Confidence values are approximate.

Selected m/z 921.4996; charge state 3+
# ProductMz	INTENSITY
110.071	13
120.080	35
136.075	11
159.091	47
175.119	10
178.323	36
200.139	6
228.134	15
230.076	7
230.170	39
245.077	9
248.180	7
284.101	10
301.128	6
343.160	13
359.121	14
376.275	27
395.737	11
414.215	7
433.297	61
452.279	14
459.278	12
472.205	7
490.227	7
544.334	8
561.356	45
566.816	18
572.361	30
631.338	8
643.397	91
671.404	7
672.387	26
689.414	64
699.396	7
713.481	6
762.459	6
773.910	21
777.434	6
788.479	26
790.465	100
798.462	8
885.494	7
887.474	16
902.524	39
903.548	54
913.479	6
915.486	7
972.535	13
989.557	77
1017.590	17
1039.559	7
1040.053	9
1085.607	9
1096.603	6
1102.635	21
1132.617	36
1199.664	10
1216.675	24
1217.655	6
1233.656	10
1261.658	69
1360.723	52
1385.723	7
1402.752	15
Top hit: [TMT6plex]-GATLAFLNDEVWNLSNVQQGK[TMT6plex]
Assignment confidence: firm, 99%
Mods: a TMT 6/10/11-plex tag on the N-terminus and a TMT 6/10/11-plex tag on K21 | Share of listed intensity explained: 82% | Backbone bonds with an ion: 18 of 20 | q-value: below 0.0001 | Source protein: Quinone oxidoreductase-like protein 1 (CRYZL1, O95825) | Position in protein: 279-299 | Species: Homo sapiens | Precursor neutral mass: 2761.477 Da
Peak annotations: 790.465 b6; 643.397 b5; 989.557 y7; 1261.658 b10; 689.414 y4; 433.297 y2; 903.548 b7; 1360.723 b11; 159.091 Imm-W; 561.356 y3; 230.170 tag ion; 902.524 y6; 1132.617 b9; 120.080 Imm-F; 572.361 b4; 376.275 y1; 672.387 y4-NH3; 788.479 y5; 1216.675 y9; 1102.635 y8; 1017.590 b8; 1402.752 y10; 228.134 internal LN; 359.121 internal NDE; 972.535 y7-NH3; 343.160 internal LND; 459.278 b3; 1199.664 y9-NH3; 1085.607 y8-NH3; 245.077 internal DE; 544.334 y3-NH3; 671.404 y4-H2O; 490.227 internal FLND; 1385.723 y10-NH3; 472.205 internal LNDE; 885.494 y6-NH3; 230.076 internal ND; 414.215 internal WNL; 915.486 p-H2O+++; 301.128 internal WN; 200.139 internal LN-CO

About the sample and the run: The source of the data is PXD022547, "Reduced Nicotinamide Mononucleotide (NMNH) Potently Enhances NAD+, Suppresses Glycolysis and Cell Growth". The sample analysed here came from Homo sapiens. Conditions of this sample: material: cultured cells. The peptides result from digestion with trypsin. MS/MS on Orbitrap Fusion Lumos, fragmentation by HCD.